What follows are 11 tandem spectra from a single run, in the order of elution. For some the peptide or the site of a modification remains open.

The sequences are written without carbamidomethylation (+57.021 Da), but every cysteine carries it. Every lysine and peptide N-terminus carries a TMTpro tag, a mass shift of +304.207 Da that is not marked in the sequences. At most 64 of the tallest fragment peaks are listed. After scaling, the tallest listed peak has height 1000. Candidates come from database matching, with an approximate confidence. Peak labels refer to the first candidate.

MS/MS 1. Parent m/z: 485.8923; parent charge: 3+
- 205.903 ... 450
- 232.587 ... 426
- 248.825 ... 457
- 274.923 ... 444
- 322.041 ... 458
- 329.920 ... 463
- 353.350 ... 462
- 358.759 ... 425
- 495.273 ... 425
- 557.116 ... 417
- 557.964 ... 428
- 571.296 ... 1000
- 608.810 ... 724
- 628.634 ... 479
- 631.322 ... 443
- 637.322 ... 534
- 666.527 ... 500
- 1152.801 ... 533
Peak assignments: -
Top hit: unknown

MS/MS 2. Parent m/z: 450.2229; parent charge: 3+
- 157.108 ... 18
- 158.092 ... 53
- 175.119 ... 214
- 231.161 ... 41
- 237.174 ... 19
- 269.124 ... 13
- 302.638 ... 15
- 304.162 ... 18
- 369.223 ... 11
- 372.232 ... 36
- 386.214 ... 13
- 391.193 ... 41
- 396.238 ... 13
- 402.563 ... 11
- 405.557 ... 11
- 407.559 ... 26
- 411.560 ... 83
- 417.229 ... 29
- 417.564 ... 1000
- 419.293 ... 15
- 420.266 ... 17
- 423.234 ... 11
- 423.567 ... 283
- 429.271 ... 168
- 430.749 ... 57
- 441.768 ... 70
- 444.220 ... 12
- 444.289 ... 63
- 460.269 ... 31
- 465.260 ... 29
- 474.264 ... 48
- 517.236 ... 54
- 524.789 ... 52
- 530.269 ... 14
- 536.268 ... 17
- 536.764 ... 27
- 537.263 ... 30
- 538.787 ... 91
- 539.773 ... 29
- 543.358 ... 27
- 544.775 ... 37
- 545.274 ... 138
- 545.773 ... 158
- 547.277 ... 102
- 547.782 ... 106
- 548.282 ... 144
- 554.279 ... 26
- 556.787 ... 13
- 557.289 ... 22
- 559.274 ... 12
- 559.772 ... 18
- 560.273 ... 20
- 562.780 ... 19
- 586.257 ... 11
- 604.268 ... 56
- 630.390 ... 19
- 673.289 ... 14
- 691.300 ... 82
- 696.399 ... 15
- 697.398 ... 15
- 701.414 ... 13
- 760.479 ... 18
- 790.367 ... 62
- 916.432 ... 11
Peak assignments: {"y1 +R": 175.119, "y2 +E": 304.162, "y3 +S": 391.193, "b1 2+ +R": 231.161, "b5 2+": 396.238, "y1-H2O": 157.108, "y1-NH3": 158.092, "y5-H3PO4": 517.236, "y6-H3PO4": 604.268, "y6-H3PO4 2+": 302.638, "y7-H3PO4": 691.300, "y8-H3PO4": 790.367, "b2-NH3": 543.358, "b3-NH3": 630.390, "b6-H3PO4 2+": 430.749, "b7-H3PO4 2+": 474.264, "b8-H3PO4 2+": 538.787, "p-H3PO4 3+": 417.564, "p-H2O 3+": 444.220}
Top hit: RVSSGS[Phospho]SER
How sure: fairly confident, 95%
Formula: C44[13C]7H91N16[15N]2O22P
Precursor mass error: +0.0 ppm
Cleavages seen: 5 of 8

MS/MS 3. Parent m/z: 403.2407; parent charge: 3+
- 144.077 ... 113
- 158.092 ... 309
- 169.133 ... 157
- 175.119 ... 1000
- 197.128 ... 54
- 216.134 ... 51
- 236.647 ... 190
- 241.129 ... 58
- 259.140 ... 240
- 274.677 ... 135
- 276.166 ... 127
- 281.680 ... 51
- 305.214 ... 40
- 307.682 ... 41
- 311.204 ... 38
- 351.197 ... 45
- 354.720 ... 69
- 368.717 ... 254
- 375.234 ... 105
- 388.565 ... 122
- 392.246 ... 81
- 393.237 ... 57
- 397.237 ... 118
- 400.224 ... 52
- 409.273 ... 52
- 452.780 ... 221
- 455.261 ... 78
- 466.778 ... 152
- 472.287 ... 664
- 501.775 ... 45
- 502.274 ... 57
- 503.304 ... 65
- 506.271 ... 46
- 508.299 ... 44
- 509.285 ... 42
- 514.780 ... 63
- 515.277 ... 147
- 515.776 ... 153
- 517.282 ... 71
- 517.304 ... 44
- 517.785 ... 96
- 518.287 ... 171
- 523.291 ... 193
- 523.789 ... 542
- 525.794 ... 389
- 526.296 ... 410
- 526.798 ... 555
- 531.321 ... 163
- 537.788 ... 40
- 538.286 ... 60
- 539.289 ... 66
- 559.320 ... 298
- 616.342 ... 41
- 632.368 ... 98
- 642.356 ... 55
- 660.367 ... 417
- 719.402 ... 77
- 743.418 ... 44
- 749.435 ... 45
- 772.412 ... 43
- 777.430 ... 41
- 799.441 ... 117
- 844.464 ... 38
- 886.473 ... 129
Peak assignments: {"y1 +R": 175.119, "y2 +T": 276.166, "y3 +V": 375.234, "y4 +P": 472.287, "y4 2+": 236.647, "y5 +S": 559.320, "y6 +T": 660.367, "b1 +S": 392.246, "b2 2+ +R": 274.677, "b4 2+ +TS": 368.717, "b6 2+ +PV": 466.778, "b7 2+ +T": 517.304, "y1-NH3": 158.092, "y2-NH3": 259.140, "y4-NH3": 455.261, "y6-H2O": 642.356, "y7-NH3": 799.441, "y7-NH3 2+": 400.224, "b2-NH3": 531.321, "b3-NH3": 632.368, "b4-NH3": 719.402, "b7-H2O 2+": 508.299, "p-H2O 3+": 397.237, "internal PV-CO": 169.133, "internal PV": 197.128, "tag ion": 305.214}
Top hit: SRTSPVTR
How sure: confident, 99%
Formula: C44[13C]7H91N15[15N]2O16
Precursor mass error: -0.2 ppm
Cleavages seen: 7 of 7

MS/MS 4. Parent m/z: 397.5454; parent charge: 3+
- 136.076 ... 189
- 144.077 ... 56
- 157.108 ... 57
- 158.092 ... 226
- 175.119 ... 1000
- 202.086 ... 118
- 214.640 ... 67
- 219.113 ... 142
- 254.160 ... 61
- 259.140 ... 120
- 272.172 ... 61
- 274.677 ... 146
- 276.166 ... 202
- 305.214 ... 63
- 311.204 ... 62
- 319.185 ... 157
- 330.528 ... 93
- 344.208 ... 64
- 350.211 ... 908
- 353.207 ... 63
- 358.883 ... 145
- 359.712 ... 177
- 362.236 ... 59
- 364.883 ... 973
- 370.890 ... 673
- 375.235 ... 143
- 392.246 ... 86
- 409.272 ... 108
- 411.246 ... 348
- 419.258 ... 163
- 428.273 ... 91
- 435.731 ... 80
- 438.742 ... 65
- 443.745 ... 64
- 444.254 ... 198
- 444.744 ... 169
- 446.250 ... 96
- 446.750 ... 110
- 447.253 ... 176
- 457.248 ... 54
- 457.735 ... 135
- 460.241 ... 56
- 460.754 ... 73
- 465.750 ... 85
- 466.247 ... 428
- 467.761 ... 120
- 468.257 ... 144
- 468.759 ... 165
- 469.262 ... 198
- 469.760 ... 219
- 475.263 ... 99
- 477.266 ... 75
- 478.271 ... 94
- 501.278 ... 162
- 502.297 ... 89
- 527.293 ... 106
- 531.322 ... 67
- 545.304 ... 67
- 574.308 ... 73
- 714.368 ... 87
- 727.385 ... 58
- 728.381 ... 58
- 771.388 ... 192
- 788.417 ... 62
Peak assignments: {"y1 +R": 175.119, "y2 +T": 276.166, "y3 +V": 375.235, "b1 +S": 392.246, "b2 2+ +R": 274.677, "y1-H2O": 157.108, "y1-NH3": 158.092, "y2-NH3": 259.140, "y4-H3PO4": 444.254, "y5-H3PO4": 545.304, "b2-NH3": 531.322, "b4-H3PO4 2+": 359.712, "p-H3PO4 3+": 364.883, "tag ion": 305.214}
Top hit: SRTS[Phospho]VTR
How sure: fairly confident, 95%
Competing matches: SRT[Phospho]SVTR [doubtful, 5%]
Formula: C39[13C]7H85N14[15N]2O18P
Precursor mass error: +0.2 ppm
Cleavages seen: 5 of 6

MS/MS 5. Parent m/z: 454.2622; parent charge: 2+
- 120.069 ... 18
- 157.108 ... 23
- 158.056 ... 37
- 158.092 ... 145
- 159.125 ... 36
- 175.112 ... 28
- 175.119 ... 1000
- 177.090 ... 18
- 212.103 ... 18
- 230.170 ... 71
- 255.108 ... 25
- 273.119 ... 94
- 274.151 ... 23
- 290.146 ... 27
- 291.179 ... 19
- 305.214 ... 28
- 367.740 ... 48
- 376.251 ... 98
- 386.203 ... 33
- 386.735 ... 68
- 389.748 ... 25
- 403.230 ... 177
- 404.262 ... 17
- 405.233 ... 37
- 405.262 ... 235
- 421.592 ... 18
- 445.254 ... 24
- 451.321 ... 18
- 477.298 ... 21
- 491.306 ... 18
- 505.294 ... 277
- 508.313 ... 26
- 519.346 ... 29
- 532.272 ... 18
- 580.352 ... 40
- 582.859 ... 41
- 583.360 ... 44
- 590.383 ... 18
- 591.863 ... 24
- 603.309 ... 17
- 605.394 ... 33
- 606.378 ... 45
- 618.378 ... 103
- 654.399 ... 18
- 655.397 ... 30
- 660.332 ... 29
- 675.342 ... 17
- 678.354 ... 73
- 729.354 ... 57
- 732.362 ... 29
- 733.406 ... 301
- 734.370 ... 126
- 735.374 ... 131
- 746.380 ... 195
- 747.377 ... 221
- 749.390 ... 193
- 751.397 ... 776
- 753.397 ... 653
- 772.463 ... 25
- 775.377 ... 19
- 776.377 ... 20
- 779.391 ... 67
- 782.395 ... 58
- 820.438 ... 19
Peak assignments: -
Top hit: unknown

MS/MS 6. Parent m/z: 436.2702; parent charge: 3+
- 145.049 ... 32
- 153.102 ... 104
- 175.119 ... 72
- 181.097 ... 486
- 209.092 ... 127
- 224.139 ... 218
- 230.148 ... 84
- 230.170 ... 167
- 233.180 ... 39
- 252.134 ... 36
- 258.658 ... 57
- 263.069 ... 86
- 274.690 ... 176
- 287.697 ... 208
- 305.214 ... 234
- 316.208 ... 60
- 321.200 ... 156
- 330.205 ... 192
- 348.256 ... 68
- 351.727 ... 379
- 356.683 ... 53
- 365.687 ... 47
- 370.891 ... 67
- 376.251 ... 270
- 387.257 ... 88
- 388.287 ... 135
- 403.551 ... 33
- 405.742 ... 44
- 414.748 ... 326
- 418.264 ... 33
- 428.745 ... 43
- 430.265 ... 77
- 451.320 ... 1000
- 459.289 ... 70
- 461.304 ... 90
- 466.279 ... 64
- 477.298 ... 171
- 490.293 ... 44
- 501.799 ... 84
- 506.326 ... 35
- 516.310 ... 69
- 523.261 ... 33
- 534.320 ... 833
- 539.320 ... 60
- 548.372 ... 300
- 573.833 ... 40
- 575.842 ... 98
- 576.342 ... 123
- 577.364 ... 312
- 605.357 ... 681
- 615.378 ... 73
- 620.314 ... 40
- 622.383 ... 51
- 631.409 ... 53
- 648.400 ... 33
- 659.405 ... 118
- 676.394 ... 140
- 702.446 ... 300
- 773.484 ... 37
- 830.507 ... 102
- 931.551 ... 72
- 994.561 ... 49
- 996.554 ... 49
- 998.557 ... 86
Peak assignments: -
Top hit: none found

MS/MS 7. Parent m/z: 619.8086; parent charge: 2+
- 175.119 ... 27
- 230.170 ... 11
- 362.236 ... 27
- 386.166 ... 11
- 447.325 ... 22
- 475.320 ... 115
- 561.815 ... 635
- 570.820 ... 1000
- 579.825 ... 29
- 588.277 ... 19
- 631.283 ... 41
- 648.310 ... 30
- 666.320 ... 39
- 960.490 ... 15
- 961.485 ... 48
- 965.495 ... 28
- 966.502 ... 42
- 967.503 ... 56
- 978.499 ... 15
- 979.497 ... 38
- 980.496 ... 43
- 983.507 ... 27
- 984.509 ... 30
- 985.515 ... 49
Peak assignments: {"y1 +R": 175.119, "b1 +G": 362.236, "b2 +I": 475.320, "y6-H3PO4": 666.320, "a2": 447.325, "p-H3PO4 2+": 570.820}
Top hit: GIYTASS[Phospho]R
How sure: doubtful, 10%
Competing matches: GIYT[Phospho]ASSR [doubtful, 10%]; GIYTAS[Phospho]SR [doubtful, 10%]

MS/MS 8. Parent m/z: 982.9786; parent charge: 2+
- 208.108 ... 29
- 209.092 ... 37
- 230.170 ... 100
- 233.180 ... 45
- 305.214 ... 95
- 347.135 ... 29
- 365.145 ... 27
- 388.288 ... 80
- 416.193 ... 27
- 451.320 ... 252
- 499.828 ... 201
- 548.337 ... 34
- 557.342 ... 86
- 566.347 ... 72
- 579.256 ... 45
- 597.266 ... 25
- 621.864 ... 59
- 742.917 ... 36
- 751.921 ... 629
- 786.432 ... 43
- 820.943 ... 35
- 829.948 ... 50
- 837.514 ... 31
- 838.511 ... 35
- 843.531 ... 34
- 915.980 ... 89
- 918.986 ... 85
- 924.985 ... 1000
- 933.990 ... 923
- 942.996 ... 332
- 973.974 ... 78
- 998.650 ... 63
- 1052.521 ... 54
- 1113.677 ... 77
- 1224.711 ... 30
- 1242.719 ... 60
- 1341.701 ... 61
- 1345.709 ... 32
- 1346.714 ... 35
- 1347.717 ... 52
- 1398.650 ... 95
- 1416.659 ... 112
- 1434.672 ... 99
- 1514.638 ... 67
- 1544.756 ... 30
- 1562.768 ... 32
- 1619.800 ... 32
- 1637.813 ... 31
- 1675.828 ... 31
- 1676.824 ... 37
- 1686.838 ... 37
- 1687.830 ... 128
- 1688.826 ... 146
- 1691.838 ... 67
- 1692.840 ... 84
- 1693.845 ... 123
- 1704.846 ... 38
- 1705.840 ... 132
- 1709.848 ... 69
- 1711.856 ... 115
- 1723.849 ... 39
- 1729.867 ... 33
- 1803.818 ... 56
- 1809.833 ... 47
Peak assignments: -
Top hit: unassigned

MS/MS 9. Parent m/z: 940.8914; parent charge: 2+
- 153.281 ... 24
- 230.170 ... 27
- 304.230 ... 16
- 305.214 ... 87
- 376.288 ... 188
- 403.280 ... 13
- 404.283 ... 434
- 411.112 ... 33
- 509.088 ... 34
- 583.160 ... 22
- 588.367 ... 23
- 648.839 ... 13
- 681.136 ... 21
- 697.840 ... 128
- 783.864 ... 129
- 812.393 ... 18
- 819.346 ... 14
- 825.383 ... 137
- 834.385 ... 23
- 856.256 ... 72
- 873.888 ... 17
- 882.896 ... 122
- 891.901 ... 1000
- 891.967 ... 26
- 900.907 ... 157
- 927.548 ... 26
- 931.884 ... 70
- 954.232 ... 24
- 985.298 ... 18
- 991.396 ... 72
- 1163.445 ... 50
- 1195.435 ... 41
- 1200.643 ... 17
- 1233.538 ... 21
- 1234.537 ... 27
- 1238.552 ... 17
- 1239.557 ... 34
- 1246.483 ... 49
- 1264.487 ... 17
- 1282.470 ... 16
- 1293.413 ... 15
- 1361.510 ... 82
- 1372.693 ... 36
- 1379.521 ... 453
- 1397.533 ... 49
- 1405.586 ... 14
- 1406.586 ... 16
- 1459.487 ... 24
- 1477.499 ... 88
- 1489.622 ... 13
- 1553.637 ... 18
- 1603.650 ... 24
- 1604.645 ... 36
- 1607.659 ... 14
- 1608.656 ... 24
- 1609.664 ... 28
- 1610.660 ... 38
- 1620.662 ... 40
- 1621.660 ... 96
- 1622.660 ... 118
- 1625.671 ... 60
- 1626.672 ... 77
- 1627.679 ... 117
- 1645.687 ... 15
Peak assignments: -
Top hit: not identified

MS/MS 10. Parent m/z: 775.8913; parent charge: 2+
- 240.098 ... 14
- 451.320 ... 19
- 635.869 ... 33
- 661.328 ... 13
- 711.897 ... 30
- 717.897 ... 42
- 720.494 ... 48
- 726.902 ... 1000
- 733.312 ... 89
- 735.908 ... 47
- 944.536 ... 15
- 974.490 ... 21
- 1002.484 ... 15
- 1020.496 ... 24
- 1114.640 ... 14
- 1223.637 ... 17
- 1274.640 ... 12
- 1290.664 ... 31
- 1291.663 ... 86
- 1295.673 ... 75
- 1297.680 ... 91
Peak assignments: -
Top hit: no peptide assigned

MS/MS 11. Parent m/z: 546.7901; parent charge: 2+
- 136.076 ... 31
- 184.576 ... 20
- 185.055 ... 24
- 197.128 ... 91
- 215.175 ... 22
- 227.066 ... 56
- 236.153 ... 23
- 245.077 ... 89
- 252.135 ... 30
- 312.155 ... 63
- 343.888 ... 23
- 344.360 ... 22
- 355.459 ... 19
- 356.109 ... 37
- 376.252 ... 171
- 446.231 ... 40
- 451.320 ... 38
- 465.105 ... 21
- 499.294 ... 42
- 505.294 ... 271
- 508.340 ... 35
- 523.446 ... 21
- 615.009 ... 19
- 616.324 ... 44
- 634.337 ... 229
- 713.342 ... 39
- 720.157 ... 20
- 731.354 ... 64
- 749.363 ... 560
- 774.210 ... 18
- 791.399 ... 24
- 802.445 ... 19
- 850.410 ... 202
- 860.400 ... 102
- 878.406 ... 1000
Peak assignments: -
Top hit: unassigned

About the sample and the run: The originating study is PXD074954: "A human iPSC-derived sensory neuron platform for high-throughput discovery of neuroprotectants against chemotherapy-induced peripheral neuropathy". The sample was prepared from Homo sapiens. Sample conditions: run type: fraction series; extract: Fe-NTA phosphopeptide enrichment; fraction: 21. Proteolysis: trypsin. Tandem mass spectra were obtained on Orbitrap Ascend by means of HCD fragmentation.